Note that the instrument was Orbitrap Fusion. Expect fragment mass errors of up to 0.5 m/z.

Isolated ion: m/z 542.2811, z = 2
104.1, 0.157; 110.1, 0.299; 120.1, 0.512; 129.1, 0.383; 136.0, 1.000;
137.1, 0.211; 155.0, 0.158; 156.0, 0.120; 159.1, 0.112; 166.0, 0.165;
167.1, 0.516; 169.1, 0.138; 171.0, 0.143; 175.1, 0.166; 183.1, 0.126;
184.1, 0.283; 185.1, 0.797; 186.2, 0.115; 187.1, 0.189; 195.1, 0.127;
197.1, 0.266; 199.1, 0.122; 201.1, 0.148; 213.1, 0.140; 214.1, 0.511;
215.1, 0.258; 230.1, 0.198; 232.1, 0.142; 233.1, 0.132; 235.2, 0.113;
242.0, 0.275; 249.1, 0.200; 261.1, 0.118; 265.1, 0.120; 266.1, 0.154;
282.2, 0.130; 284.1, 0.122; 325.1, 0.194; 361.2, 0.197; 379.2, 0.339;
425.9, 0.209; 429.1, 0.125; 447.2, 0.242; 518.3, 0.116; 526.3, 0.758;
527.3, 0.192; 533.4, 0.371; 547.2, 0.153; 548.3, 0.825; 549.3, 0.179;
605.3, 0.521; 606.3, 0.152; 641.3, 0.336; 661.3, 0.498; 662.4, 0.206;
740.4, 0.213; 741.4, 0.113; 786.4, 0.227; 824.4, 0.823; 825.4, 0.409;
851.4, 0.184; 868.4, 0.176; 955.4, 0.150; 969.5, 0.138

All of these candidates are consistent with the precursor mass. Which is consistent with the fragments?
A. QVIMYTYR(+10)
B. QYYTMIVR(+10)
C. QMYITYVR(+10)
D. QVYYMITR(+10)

QMYITYVR(+10), option C.

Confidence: 0.99
Assigned peaks: 136.0 imm(Y) | 548.3 y4 | 824.4 y6 | 185.1 y1 | 167.1 y1-18 | 661.3 y5 | 825.4 y6 iso1 | 533.4 prec-18^2+ | 242.0 b2-18 | 447.2 y3 | 662.4 y5 iso1 | 549.3 y4 iso1 | 104.1 imm(M) | 266.1 y2-18 | 955.4 y7 | 232.1 a2 | 429.1 y3-18 | 284.1 y2 | 518.3 b4-18